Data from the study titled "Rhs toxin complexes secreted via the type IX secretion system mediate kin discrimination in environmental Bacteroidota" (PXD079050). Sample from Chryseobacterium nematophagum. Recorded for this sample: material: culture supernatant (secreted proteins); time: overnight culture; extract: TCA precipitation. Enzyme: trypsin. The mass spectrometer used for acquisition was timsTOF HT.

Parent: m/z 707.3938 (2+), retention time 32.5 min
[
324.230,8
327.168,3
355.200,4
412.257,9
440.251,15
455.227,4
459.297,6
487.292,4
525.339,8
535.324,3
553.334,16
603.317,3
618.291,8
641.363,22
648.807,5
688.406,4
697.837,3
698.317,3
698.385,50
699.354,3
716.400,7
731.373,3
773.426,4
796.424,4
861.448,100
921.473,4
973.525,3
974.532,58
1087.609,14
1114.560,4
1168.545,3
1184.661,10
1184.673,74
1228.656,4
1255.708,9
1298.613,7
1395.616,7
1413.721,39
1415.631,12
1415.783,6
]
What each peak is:
y8 861.45
y9 974.53
y7 698.39
y6 641.36
b6 553.33
b5 440.25
y10 1087.61
y11 1184.66
a5 412.26
y12 1255.71
a6 525.34
PII internal 324.23
b7 716.40
a7 688.41
b8 773.43
y3-17 355.20
PIIY internal 487.29
b4 327.17
b6-18 535.32
Candidates, best first:
  TGAPIIYGPTAQPK (very strong, 99%)
Mods: none; Theoretical neutral mass: 1412.7664 Da; Precursor error: +4.7 ppm; Bond coverage: 7 of 13; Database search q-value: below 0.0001; Observed mass: 1412.773 Da; Order taken from the database: T1-G2, P9-K14